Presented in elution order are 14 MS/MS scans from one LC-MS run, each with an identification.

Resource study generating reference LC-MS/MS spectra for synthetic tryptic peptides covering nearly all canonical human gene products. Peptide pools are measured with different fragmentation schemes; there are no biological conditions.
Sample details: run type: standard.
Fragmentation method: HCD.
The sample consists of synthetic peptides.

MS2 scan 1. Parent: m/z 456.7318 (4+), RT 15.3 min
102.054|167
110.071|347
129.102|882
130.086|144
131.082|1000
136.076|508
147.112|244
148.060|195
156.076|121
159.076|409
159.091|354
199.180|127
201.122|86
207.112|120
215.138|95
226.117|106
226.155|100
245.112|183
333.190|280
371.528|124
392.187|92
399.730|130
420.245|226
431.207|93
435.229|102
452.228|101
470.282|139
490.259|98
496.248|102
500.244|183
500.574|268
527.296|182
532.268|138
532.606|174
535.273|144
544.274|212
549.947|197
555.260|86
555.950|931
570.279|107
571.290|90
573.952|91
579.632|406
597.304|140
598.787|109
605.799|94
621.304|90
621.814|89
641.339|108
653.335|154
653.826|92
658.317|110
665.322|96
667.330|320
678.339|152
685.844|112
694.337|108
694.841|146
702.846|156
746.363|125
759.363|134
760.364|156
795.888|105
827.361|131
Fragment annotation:
147.112  y1 +K
333.190  y2 +W
496.248  y3 +Y
597.304  y4 +T
827.361  y6 +DD
570.279  y9^2 +PSK
598.787  y10^2 +G
532.268  y13^3 +NRK
555.950  y14^3 +A
579.632  y15^3 +A
159.076  b2 +SA
435.229  b9^2
371.528  b11^3 +KD
746.363  b14^2 +DTY
129.102  y1-H2O
130.086  y1-NH3
653.826  y11-H2O^2
605.799  b12-NH3^2
131.082  a2
452.228  p-H2O^4
470.282  ANRK internal
136.076  imm. Y
159.091  imm. W
532.606  y13^3 iso1
Putative peptide: SAANRKGPSKDDTYWK
Conf.: 99%
Not ruled out: none in contention
Molecular formula: C79H122N24O26
Precursor mass error: +1.0 ppm
Intensity explained: 54%

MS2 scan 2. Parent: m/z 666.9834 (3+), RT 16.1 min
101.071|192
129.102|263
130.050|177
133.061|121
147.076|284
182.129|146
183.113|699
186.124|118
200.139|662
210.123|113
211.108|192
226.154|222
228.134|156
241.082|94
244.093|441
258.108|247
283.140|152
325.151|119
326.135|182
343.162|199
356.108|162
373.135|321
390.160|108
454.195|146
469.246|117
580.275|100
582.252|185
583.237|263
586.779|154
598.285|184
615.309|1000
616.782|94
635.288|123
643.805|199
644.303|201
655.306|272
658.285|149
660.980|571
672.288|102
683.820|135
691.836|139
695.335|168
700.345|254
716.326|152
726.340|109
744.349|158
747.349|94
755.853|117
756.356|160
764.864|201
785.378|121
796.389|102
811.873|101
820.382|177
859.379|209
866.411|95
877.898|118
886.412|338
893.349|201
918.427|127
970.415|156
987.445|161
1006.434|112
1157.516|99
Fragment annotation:
147.076  y1 +Q
390.160  y3 +NE
615.309  y5 +PK
744.349  y6 +E
859.379  y7 +D
987.445  y8 +Q
586.779  y10^2 +GK
643.805  y11^2 +N
700.345  y12^2 +L
764.864  y13^2 +E
886.412  y15^2 +DQ
228.134  b2 +QV
343.162  b3 +D
130.050  y1-NH3
258.108  y2-H2O
373.135  y3-NH3
598.285  y5-NH3
726.340  y6-H2O
970.415  y8-NH3
635.288  y11-NH3^2
691.836  y12-NH3^2
755.853  y13-H2O^2
756.356  y13-NH3^2
820.382  y14-NH3^2
877.898  y15-NH3^2
210.123  b2-H2O
211.108  b2-NH3
325.151  b3-H2O
326.135  b3-NH3
454.195  b4-NH3
582.252  b5-H2O
583.237  b5-NH3
695.335  b6-H2O
866.411  b8-H2O
683.820  b12-H2O^2
796.389  b14-H2O^2
918.427  b16-NH3^2
101.071  a1
200.139  a2
660.980  p-H2O^3
186.124  GK internal
226.154  PK internal
244.093  DQ internal
644.303  y11^2 iso1
Putative peptide: QVDQELNGKQDEPKNEQ
Conf.: 99%
Not ruled out: none in contention
Molecular formula: C81H131N25O34
Precursor mass error: -0.3 ppm
Intensity explained: 74%

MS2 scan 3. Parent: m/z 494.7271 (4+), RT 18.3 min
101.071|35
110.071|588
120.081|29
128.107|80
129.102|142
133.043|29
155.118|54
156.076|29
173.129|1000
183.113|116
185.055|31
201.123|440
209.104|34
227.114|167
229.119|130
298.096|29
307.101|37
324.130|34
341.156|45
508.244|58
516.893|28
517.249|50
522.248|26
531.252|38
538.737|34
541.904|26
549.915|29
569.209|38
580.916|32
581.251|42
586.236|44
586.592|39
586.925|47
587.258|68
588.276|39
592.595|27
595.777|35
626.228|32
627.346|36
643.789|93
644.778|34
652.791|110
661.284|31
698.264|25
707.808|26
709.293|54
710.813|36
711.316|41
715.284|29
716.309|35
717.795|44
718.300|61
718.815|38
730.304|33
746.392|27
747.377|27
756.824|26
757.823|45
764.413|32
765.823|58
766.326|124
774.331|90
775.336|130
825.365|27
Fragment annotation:
227.114  y2 +HA
341.156  y3 +N
586.236  y5 +NM
715.284  y6 +E
717.795  y11^2
774.331  y12^2 +L
592.595  y14^3 +EV
201.123  b2 +TV
209.104  y2-H2O
324.130  y3-NH3
569.209  y5-NH3
698.264  y6-NH3
765.823  y12-NH3^2
183.113  b2-H2O
173.129  a2
229.119  VE internal
298.096  HC(cam) internal
110.071  imm. H
133.043  imm. C(cam)
718.300  y11^2 iso1
Putative peptide: TVEVLERHC(cam)HENMNHA
Conf.: 90%
Not ruled out: none in contention
Molecular formula: C80H126N28O27S2
Precursor mass error: +0.2 ppm
Intensity explained: 59%

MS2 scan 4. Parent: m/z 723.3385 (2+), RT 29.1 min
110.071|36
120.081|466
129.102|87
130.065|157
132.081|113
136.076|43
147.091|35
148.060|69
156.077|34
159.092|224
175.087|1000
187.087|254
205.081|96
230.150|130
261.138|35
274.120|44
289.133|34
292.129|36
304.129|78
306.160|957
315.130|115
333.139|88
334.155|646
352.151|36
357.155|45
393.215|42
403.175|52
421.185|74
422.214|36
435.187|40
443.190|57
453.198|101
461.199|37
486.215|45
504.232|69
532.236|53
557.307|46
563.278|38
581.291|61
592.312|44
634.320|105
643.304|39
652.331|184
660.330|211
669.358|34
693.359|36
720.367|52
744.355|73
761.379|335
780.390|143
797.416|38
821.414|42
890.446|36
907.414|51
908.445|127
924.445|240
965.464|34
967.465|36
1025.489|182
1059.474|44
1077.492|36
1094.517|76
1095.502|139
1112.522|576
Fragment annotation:
148.060  y1 +E
205.081  y2 +G
333.139  y3 +Q
461.199  y4 +Q
532.236  y5 +A
660.330  y6 +K
761.379  y7 +T
924.445  y8 +Y
1025.489  y9 +T
1112.522  y10 +S
334.155  b2 +FW
421.185  b3 +S
315.130  y3-H2O
443.190  y4-H2O
643.304  y6-NH3
744.355  y7-NH3
907.414  y8-NH3
1094.517  y10-H2O
1095.502  y10-NH3
403.175  b3-H2O
967.465  b8-H2O
306.160  a2
230.150  TK internal
274.120  WS internal
352.151  STY internal
393.215  YTK internal
453.198  STYT internal
120.081  imm. F
136.076  imm. Y
159.092  imm. W
Putative peptide: FWSTYTKAQQGE
Conf.: 99%
Not ruled out: none in contention
Molecular formula: C66H92N16O21
Precursor mass error: +0.1 ppm
Intensity explained: 62%

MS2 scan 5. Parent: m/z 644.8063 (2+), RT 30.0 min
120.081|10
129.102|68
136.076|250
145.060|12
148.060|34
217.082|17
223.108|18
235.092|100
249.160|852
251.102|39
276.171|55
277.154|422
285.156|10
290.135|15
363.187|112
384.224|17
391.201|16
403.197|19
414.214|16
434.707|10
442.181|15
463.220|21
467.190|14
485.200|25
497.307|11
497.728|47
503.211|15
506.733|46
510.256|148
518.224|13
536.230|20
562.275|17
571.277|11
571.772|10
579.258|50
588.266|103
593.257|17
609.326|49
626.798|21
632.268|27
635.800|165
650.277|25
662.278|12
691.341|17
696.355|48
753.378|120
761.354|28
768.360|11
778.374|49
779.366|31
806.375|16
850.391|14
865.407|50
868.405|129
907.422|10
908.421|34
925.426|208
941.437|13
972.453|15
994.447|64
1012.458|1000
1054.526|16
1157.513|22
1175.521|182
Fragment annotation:
148.060  y1 +E
235.092  y2 +S
363.187  y3 +K
510.256  y4 +F
609.326  y5 +V
696.355  y6 +S
753.378  y7 +G
868.405  y8 +D
434.707  y8^2
925.426  y9 +G
463.220  y9^2
1012.458  y10 +S
506.733  y10^2
1175.521  y11 +Y
588.266  y11^2
277.154  b2 +IY
536.230  b5 +SGD
593.257  b6 +G
1054.526  b10
571.277  b11^2 +S
217.082  y2-H2O
850.391  y8-H2O
907.422  y9-H2O
994.447  y10-H2O
497.728  y10-H2O^2
1157.513  y11-H2O
579.258  y11-H2O^2
403.197  b4-H2O
518.224  b5-H2O
662.278  b7-H2O
908.421  b9-H2O
562.275  b11-H2O^2
249.160  a2
635.800  p-H2O^2
145.060  SG internal
223.108  YS-CO internal
251.102  YS internal
276.171  FK internal
391.201  GSVF internal
120.081  imm. F
136.076  imm. Y
Putative peptide: IYSGDGSVFKSE
Conf.: 99%
Not ruled out: none in contention
Molecular formula: C57H85N13O21
Precursor mass error: -0.2 ppm
Intensity explained: 90%

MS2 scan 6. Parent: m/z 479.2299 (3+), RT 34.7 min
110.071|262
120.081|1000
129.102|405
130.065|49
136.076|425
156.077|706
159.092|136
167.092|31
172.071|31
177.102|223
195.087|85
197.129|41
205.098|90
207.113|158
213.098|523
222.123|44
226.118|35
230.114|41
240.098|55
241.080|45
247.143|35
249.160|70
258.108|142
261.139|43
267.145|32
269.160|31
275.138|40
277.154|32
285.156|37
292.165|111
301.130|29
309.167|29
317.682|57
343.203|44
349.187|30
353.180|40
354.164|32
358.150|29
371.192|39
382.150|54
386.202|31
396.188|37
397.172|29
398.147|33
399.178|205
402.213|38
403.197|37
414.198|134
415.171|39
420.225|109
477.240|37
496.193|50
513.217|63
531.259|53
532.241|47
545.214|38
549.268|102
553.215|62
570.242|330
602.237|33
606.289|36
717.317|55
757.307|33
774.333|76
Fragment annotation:
156.077  y1 +H
213.098  y2 +G
399.178  y3 +W
513.217  y4 +N
570.242  y5 +G
717.317  y6 +F
774.333  y7 +G
292.165  b2 +YK
420.225  b3 +Q
549.268  b4 +E
275.138  b4^2
195.087  y2-H2O
496.193  y4-NH3
553.215  y5-NH3
757.307  y7-NH3
402.213  b3-H2O
403.197  b3-NH3
531.259  b4-H2O
532.241  b4-NH3
172.071  GN internal
177.102  GF-CO internal
205.098  GF internal
230.114  QE-CO internal
240.098  QE-H2O internal
258.108  QE internal
301.130  NW internal
353.180  QEI-H2O internal
358.150  GNW internal
371.192  QEI internal
386.202  KQE internal
415.171  GNWG internal
110.071  imm. H
120.081  imm. F
136.076  imm. Y
159.092  imm. W
Putative peptide: YKQEIGFGNWGH
Conf.: 98%
Not ruled out: none in contention
Molecular formula: C67H90N18O18
Precursor mass error: -0.1 ppm
Intensity explained: 76%

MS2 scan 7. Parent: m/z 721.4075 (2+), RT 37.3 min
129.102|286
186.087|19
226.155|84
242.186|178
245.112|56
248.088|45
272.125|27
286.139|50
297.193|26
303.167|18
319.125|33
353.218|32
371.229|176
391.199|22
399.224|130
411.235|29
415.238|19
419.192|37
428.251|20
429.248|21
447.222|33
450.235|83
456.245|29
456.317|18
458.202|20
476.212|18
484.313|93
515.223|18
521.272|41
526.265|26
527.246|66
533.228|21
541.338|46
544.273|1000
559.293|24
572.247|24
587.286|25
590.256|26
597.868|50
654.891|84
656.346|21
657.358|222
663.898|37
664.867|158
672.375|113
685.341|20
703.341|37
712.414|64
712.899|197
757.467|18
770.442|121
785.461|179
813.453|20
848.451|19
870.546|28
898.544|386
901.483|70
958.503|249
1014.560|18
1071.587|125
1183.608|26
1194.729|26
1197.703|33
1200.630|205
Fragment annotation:
248.088  y2 +ND
319.125  y3 +A
447.222  y4 +K
544.273  y5 +P
657.358  y6 +I
770.442  y7 +L
901.483  y8 +M
958.503  y9 +G
1071.587  y10 +L
1200.630  y11 +E
664.867  y12^2 +K
242.186  b2 +IK
371.229  b3 +E
484.313  b4 +L
541.338  b5 +G
672.375  b6 +M
785.461  b7 +L
898.544  b8 +I
1194.729  b11 +PKA
597.868  b11^2
654.891  b12^2 +N
526.265  y5-H2O
527.246  y5-NH3
1183.608  y11-NH3
656.346  y12-NH3^2
353.218  b3-H2O
456.317  a4
757.467  a7
870.546  a8
712.899  p-NH3^2
186.087  AN internal
226.155  PK internal
297.193  PKA internal
411.235  PKAN internal
415.238  LGML internal
428.251  KELG internal
Putative peptide: IKELGMLIPKAND
Conf.: 99%
Not ruled out: none in contention
Molecular formula: C64H112N16O19S
Precursor mass error: -0.4 ppm
Intensity explained: 78%

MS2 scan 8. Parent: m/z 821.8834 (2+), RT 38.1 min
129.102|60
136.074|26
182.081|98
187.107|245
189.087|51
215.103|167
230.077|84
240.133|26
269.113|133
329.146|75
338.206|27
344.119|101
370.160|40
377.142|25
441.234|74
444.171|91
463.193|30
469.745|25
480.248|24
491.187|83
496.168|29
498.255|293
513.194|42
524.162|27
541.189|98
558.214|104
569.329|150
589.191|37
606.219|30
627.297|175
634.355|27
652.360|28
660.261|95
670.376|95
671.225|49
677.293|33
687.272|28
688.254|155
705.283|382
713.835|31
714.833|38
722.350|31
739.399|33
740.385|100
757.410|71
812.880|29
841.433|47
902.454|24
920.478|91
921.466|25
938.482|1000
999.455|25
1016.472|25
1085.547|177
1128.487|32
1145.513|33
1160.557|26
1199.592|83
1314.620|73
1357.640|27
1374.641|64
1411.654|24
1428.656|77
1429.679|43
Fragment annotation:
182.081  y1 +Y
269.113  y2 +S
370.160  y3 +T
498.255  y4 +K
627.297  y5 +E
740.385  y6 +L
841.433  y7 +T
938.482  y8 +P
469.745  y8^2
1085.547  y9 +F
1199.592  y10 +N
1314.620  y11 +D
1428.656  y12 +N
714.833  y12^2
215.103  b2 +DV
329.146  b3 +N
444.171  b4 +D
558.214  b5 +N
705.283  b6 +F
1016.472  b9 +PTL
1145.513  b10 +E
1374.641  b12 +KT
480.248  y4-H2O
920.478  y8-H2O
921.466  y8-NH3
541.189  b5-NH3
687.272  b6-H2O
688.254  b6-NH3
1128.487  b10-NH3
1357.640  b12-NH3
722.350  b13-H2O^2
187.107  a2
677.293  a6
812.880  p-H2O^2
189.087  TS internal
230.077  ND internal
344.119  NDN internal
377.142  DNF internal
441.234  PTLE internal
491.187  NDNF internal
569.329  PTLEK internal
670.376  PTLEKT internal
136.074  imm. Y
Putative peptide: DVNDNFPTLEKTSY
Conf.: 99%
Not ruled out: none in contention
Molecular formula: C72H107N17O27
Precursor mass error: +0.0 ppm
Intensity explained: 86%

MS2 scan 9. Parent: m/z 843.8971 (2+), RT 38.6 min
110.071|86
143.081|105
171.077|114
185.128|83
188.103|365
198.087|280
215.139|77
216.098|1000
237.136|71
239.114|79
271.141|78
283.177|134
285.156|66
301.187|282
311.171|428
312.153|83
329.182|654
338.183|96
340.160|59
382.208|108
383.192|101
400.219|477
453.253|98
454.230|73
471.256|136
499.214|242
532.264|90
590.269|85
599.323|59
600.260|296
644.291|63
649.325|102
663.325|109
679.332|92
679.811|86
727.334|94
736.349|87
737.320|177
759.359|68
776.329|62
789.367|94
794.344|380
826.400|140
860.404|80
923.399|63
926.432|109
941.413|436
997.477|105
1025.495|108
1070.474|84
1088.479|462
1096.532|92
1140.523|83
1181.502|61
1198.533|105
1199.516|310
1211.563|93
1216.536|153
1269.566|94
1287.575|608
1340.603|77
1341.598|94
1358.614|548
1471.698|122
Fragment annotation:
499.214  y4
600.260  y5 +T
737.320  y6 +H
794.344  y7 +G
941.413  y8 +F
1088.479  y9 +F
1216.536  y10 +Q
1287.575  y11 +A
644.291  y11^2
1358.614  y12 +A
679.811  y12^2
1471.698  y13 +L
736.349  y13^2
216.098  b2 +NT
329.182  b3 +L
400.219  b4 +A
471.256  b5 +A
663.325  b12^2
776.329  y7-H2O
923.399  y8-H2O
1070.474  y9-H2O
1198.533  y10-H2O
1199.516  y10-NH3
1269.566  y11-H2O
1340.603  y12-H2O
1341.598  y12-NH3
198.087  b2-H2O
311.171  b3-H2O
312.153  b3-NH3
382.208  b4-H2O
383.192  b4-NH3
454.230  b5-NH3
188.103  a2
301.187  a3
143.081  AA internal
185.128  LA internal
215.139  TL internal
237.136  HV internal
239.114  HT internal
271.141  AAQ internal
338.183  THV internal
110.071  imm. H
Putative peptide: NTLAAQFFGHTHVDE
Conf.: 99%
Not ruled out: none in contention
Molecular formula: C75H107N21O24
Precursor mass error: -0.1 ppm
Intensity explained: 82%

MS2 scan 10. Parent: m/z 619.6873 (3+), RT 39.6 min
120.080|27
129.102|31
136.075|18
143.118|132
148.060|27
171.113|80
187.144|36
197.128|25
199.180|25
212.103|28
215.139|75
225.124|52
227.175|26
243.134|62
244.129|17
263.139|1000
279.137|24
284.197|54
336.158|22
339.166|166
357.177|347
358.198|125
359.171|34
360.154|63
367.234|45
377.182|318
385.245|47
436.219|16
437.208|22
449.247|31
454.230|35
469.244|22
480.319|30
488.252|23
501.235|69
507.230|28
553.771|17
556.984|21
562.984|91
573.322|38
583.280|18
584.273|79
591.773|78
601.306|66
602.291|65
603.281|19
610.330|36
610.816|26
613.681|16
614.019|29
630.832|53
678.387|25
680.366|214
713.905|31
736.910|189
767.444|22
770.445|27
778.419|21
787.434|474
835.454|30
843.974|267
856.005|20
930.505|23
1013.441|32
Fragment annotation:
148.060  y1 +E
469.244  y4 +HLA
767.444  y7 +GLK
930.505  y8 +Y
573.322  y10^2 +SK
630.832  y11^2 +D
680.366  y12^2 +V
736.910  y13^2 +I
787.434  y14^2 +T
843.974  y15^2 +I
562.984  y15^3
171.113  b2 +GI
284.197  b3 +I
385.245  b4 +T
835.454  y15-NH3^2
367.234  b4-H2O
480.319  b5-H2O
143.118  a2
613.681  p-H2O^3
614.019  p-NH3^3
436.219  SKYG internal
136.075  imm. Y
Putative peptide: GIITIVDSKYGLKHLAE
Conf.: 99%
Not ruled out: none in contention
Molecular formula: C85H141N21O25
Precursor mass error: -0.4 ppm
Intensity explained: 37%

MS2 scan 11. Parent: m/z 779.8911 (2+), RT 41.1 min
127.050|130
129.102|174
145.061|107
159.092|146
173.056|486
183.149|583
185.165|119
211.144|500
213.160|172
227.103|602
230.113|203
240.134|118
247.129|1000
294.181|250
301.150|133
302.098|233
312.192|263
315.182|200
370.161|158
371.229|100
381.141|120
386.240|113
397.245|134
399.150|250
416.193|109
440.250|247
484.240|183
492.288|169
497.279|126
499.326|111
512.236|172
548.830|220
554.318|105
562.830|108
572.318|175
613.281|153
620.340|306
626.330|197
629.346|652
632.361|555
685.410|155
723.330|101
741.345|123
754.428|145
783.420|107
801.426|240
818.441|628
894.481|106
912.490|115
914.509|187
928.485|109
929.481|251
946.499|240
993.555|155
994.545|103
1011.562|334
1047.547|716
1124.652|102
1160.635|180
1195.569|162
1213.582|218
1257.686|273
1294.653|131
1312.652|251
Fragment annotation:
247.129  y2 +LD
632.361  y6
818.441  y7 +W
946.499  y8 +Q
1047.547  y9 +T
1160.635  y10 +L
1257.686  y11 +P
629.346  y11^2
173.056  b2 +GD
302.098  b3 +E
399.150  b4 +P
512.236  b5 +L
613.281  b6 +T
741.345  b7 +Q
1213.582  b11
1312.652  b12 +V
928.485  y8-H2O
929.481  y8-NH3
620.340  y11-H2O^2
381.141  b4-H2O
723.330  b7-H2O
1195.569  b11-H2O
1294.653  b12-H2O
145.061  a2
484.240  a5
183.149  PL-CO internal
185.165  VL-CO internal
211.144  PL internal
213.160  VL internal
227.103  EP internal
230.113  TQ internal
294.181  PLT-H2O internal
312.192  PLT internal
315.182  WK internal
371.229  GTVL internal
386.240  KGTV internal
416.193  TQW internal
440.250  PLTQ internal
626.330  PLTQW internal
754.428  PLTQWK internal
159.092  imm. W
Putative peptide: GDEPLTQWKGTVLD
Conf.: 99%
Not ruled out: none in contention
Molecular formula: C69H107N17O24
Precursor mass error: +0.1 ppm
Intensity explained: 77%

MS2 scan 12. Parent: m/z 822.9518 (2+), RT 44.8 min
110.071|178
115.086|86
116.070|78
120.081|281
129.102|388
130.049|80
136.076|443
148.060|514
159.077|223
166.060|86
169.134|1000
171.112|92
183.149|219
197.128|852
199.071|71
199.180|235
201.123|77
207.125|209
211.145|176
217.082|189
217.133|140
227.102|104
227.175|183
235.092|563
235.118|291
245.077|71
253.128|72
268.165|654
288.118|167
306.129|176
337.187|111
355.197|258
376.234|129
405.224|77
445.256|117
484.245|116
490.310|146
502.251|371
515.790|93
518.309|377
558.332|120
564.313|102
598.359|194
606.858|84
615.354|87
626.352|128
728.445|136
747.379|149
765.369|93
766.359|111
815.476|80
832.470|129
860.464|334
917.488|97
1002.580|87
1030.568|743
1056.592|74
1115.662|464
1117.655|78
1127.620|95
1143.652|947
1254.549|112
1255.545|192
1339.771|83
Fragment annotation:
148.060  y1 +E
235.092  y2 +S
306.129  y3 +A
502.251  y5 +PV
171.112  b2 +LG
518.309  b5 +LPH
728.445  b7 +PL
815.476  b8 +S
1030.568  b11 +TGG
515.790  b11^2
1143.652  b12 +L
1339.771  b14 +PV
130.049  y1-H2O
217.082  y2-H2O
288.118  y3-H2O
484.245  y5-H2O
490.310  a5
1115.662  a12
268.165  GLP internal
355.197  PVAS internal
405.224  GLPH internal
445.256  LPHP internal
110.071  imm. H
Putative peptide: LGLPHPLSTGGLPVASE
Conf.: 99%
Not ruled out: none in contention
Molecular formula: C74H121N19O23
Precursor mass error: +0.5 ppm
Intensity explained: 46%

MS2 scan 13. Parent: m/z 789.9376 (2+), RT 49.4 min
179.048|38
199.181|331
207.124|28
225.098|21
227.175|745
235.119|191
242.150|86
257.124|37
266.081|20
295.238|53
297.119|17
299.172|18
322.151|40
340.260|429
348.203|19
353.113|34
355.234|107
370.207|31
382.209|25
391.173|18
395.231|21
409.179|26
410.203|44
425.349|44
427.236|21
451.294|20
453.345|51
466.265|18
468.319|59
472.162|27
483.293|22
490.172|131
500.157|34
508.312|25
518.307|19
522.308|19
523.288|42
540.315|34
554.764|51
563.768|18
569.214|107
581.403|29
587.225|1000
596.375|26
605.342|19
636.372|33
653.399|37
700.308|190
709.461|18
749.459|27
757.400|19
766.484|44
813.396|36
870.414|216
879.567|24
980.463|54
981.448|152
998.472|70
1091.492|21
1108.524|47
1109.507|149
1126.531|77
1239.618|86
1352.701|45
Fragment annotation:
179.048  y1 +C(cam)
266.081  y2 +S
353.113  y3 +S
490.172  y4 +H
587.225  y5 +P
700.308  y6 +L
813.396  y7 +L
870.414  y8 +G
998.472  y9 +Q
1126.531  y10 +Q
563.768  y10^2
1239.618  y11 +L
1352.701  y12 +L
227.175  b2 +LL
340.260  b3 +L
453.345  b4 +L
581.403  b5 +Q
709.461  b6 +Q
766.484  b7 +G
879.567  b8 +L
472.162  y4-H2O
569.214  y5-H2O
980.463  y9-H2O
981.448  y9-NH3
1108.524  y10-H2O
1109.507  y10-NH3
554.764  y10-H2O^2
749.459  b7-NH3
199.181  a2
425.349  a4
207.124  PH-CO internal
225.098  HS internal
235.119  PH internal
242.150  LQ internal
257.124  QQ internal
299.172  QGL internal
322.151  PHS internal
348.203  LPH internal
355.234  LLQ internal
370.207  LQQ internal
468.319  LLLQ internal
483.293  LLQQ internal
Putative peptide: LLLLQQGLLPHSSC(cam)
Conf.: 99%
Not ruled out: none in contention
Molecular formula: C70H119N19O20S
Precursor mass error: +0.4 ppm
Intensity explained: 89%

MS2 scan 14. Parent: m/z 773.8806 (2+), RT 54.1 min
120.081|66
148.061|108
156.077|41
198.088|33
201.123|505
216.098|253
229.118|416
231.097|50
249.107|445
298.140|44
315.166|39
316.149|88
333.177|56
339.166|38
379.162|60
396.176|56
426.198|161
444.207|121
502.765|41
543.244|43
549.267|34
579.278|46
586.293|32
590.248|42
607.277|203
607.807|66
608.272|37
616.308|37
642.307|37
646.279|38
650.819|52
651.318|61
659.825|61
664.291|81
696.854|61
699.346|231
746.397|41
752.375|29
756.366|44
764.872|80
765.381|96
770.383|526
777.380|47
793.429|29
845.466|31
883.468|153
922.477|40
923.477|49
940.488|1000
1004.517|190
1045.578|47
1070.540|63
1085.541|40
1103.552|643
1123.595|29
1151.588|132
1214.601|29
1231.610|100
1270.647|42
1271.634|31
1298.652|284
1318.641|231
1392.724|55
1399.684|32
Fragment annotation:
148.061  y1 +E
249.107  y2 +T
396.176  y3 +F
543.244  y4 +F
699.346  y5 +R
770.383  y6 +A
883.468  y7 +I
940.488  y8 +G
1103.552  y9 +Y
1231.610  y10 +Q
616.308  y10^2
1318.641  y11 +S
659.825  y11^2
229.118  b2 +DI
316.149  b3 +S
444.207  b4 +Q
607.277  b5 +Y
664.291  b6 +G
777.380  b7 +I
1004.517  b9 +AR
502.765  b9^2
1151.588  b10 +F
1298.652  b11 +F
231.097  y2-H2O
752.375  y6-H2O
922.477  y8-H2O
1085.541  y9-H2O
650.819  y11-H2O^2
651.318  y11-NH3^2
298.140  b3-H2O
426.198  b4-H2O
590.248  b5-NH3
646.279  b6-H2O
201.123  a2
579.278  a5
1123.595  a10
764.872  p-H2O^2
198.088  SQ-H2O internal
216.098  SQ internal
379.162  SQY internal
120.081  imm. F
Putative peptide: DISQYGIARFFTE
Conf.: 99%
Not ruled out: none in contention
Molecular formula: C71H103N17O22
Precursor mass error: +0.2 ppm
Intensity explained: 87%